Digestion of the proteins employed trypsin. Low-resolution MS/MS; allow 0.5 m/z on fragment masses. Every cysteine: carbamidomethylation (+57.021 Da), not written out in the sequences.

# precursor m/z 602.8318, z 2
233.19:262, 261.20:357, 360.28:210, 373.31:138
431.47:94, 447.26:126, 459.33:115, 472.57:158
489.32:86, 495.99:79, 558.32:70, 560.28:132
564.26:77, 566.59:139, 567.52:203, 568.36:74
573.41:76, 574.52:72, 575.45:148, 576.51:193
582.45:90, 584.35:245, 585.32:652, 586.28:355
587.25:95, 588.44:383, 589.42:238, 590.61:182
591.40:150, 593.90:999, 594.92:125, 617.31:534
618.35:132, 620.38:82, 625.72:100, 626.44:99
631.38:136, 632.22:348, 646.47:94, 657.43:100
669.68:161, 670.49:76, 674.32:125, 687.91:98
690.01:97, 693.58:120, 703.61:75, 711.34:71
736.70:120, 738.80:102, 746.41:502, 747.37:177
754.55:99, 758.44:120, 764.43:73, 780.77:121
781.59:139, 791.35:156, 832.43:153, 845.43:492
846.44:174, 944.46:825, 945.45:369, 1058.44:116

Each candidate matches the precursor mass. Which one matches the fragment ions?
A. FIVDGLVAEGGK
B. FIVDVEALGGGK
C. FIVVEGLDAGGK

C, namely FIVVEGLDAGGK.

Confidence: 0.99
Ions assigned:
233.19,a2
261.20,y3 or b2
360.28,b3
447.26,y5
459.33,b4
560.28,y6 or a5
588.44,b5
593.90,prec-H2O++
617.31,y7
618.35,y7 isotope
746.41,y8
747.37,y8 isotope
758.44,b7
845.43,y9
846.44,y9 isotope
944.46,y10
945.45,y10 isotope